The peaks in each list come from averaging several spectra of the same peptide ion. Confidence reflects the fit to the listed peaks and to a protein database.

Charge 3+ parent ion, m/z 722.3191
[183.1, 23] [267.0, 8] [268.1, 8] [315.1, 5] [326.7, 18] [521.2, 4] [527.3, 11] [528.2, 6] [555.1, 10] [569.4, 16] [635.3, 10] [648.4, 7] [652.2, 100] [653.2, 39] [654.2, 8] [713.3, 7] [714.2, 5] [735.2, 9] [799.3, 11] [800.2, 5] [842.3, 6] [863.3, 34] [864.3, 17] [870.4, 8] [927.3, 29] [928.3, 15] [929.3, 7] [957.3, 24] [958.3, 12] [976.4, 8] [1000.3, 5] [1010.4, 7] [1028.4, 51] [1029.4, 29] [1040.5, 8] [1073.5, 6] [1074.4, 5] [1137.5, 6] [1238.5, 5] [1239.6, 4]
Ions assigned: 555.1 = y4, 652.2 = y5, 326.7 = y5^2, 799.3 = y6, 870.4 = y7, 927.3 = y8, 1040.5 = y9, 1137.5 = y10, 569.4 = y10^2, 527.3 = b4, 713.3 = b6, 842.3 = b7, 957.3 = b8, 1028.4 = b9, 1238.5 = b11, 648.4 = b12^2, 635.3 = y5-NH3, 1010.4 = b9-H2O, 653.2 = y5+i, 800.2 = y6+i, 928.3 = y8+i, 958.3 = b8+i, 1029.4 = b9+i, 1239.6 = b11+i
Top candidate: FIHEGEEDAPIGAM[Oxidation]PGC[Carbamidomethyl]YR [near certain, 99%]
Modified residues: oxidation on M14 and carbamidomethylation on C17
Theoretical neutral mass: 2163.9354 Da
Order not fixed by the main ion series: F1-E4, G5-E6, G16-R19

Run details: Sample source (organism): Zea mays. The peptide ions were fragmented by HCD. Fragment m/z values are accurate only to about 0.5.